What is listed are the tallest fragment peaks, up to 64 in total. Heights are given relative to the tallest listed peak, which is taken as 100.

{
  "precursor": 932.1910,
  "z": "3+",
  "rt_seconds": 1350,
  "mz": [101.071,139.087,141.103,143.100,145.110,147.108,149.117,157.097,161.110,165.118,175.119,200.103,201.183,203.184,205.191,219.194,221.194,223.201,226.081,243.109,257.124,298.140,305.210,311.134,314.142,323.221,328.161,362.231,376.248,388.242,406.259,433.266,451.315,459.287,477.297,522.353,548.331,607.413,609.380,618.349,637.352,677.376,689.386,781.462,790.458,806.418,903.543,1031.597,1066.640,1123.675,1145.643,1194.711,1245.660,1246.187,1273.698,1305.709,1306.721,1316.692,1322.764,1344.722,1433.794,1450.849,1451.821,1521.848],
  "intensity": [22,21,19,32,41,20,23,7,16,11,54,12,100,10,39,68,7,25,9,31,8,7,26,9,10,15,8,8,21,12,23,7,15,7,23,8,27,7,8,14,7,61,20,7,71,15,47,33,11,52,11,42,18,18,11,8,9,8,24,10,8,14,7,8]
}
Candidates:
1. [+304.2054]-TAAELLQNQAQQAGGSTTLK[+304.2054]R - confident
Modified residues: an iTRAQ 8-plex tag on the N-terminus and an iTRAQ 8-plex tag on K20 | Precursor error: -1.7 ppm | Intensity explained: 49% | Bond coverage: 16 of 20 | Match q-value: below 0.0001 | Taxon: Acanthochromis polyacanthus | Precursor neutral mass: 2793.551 Da | Order taken from the database: G15-L19
Explained peaks: 790.458 (b5), 677.376 (b4), 175.119 (y1), 1123.675 (y8), 903.543 (b6), 1194.711 (y9), 1031.597 (b7), 243.109 (int. QN), 548.331 (b3), 305.210 (cleaved tag), 1322.764 (y10), 406.259 (b1), 477.297 (b2), 101.071 (imm(Q)), 1450.849 (y11), 200.103 (int. QA), 1145.643 (b8), 1273.698 (b9), 1066.640 (y7), 314.142 (int. NQA), 1344.722 (b10), 257.124 (int. QQ), 1521.848 (y12), 1433.794 (y11-NH3), 328.161 (int. QAQ), 607.413 (y2), 459.287 (b2-H2O)

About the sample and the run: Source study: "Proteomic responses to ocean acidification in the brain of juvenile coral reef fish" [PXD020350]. The sample derives from Acanthochromis polyacanthus. Recorded for this sample: material: whole brain; time: juvenile, 5 weeks old; extract: protein, tryptic peptides, SCX fractionated; mixed channels: control and elevated CO2 (short-term, long-term, inter-generational) for sensitive and tolerant parental phenotypes. Digested with trypsin. Acquisition instrument: Q Exactive HF.